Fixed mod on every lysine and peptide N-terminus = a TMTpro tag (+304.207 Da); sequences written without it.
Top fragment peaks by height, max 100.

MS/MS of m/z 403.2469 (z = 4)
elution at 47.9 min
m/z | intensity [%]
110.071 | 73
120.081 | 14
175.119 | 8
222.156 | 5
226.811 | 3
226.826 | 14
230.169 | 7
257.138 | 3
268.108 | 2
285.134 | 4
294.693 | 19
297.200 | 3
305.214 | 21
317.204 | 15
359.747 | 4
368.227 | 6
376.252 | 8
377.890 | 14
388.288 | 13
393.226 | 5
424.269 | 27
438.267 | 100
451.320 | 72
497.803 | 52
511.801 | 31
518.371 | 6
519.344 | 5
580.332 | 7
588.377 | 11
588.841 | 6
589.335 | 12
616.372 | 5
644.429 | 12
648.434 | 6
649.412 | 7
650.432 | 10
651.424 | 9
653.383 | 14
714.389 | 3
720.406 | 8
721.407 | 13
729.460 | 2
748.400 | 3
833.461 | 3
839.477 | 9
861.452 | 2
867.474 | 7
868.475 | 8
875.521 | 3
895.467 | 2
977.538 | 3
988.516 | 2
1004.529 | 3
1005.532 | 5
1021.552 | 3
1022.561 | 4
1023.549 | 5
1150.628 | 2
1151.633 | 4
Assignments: 110.071 = Imm-H | 120.081 = Imm-F | 257.138 = int. FH-CO | 285.134 = int. FH | 294.693 = y2^2+ | 305.214 = intact tag | 317.204 = b3^2+ | 368.227 = y3^2+ | 376.252 = b1 | 438.267 = b5^2+ | 451.320 = y1 | 511.801 = b6^2+ | 580.332 = b7^2+ | 588.377 = y2 | 616.372 = b3-NH3 | 729.460 = b4-NH3 | 875.521 = b5
Best match: ATRIEFHK, firm
Mods: only the fixed ones
Chemical formula: C61[13C]14H122N16[15N]4O18
Theoretical neutral mass: 1608.9597 Da
Error: -0.8 ppm
Matched intensity: 54%
Bonds covered: 5 of 7
Stretches of unproven order: T2-R3, I4-E5

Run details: Protease: trypsin. MS instrument: Orbitrap Fusion Lumos.